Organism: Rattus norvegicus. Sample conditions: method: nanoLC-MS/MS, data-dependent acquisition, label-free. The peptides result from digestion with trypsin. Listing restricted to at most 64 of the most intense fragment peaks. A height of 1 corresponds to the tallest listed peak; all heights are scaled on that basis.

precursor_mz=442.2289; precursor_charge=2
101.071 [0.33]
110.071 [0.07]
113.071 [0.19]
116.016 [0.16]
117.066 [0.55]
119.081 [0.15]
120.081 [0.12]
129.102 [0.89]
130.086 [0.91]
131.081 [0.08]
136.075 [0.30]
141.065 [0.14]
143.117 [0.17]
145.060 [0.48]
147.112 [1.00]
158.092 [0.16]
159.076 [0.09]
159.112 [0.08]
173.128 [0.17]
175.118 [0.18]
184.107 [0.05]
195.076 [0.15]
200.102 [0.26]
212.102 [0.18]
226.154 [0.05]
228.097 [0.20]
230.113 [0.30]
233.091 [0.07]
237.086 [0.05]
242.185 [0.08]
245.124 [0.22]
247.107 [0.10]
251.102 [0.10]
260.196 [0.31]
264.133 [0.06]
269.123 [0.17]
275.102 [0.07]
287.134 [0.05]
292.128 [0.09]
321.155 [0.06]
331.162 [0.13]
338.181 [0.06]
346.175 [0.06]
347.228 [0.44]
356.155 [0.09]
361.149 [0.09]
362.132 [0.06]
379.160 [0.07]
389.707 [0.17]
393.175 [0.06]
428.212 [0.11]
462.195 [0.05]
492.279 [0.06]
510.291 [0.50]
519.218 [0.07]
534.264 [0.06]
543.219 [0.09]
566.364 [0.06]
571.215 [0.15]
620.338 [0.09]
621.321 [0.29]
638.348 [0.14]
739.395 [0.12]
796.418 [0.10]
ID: SGTQYSLK
Estimated probability: 99%
Modified residues: none | Chemical formula: C38H62N10O14 | Intensity explained: 73% | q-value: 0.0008 | Measured neutral mass: 882.443 Da
Assigned peaks: {"y1": 147.11, "y2": 260.20, "y3": 347.23, "y4": 510.29, "y5": 638.35, "y6": 739.40, "y7": 796.42, "b2": 145.06, "y1-H2O": 129.10, "y1-NH3": 130.09, "y2-H2O": 242.19, "y4-H2O": 492.28, "y5-H2O": 620.34, "y5-NH3": 621.32, "y7-H2O++": 389.71, "b3-H2O": 228.10, "b4-H2O": 356.16, "b5-H2O": 519.22, "a2": 117.07, "GT-CO internal": 131.08, "GT-H2O internal": 141.07, "GT internal": 159.08, "TQ-H2O internal": 212.10, "TQ internal": 230.11, "YS-H2O internal": 233.09, "YS internal": 251.10, "QY-CO internal": 264.13, "GTQ-H2O internal": 269.12, "GTQ internal": 287.13, "QY internal": 292.13, "QYS-H2O internal": 361.15, "QYS internal": 379.16, "TQY internal": 393.18, "Imm-Q": 101.07, "Imm-Y": 136.08}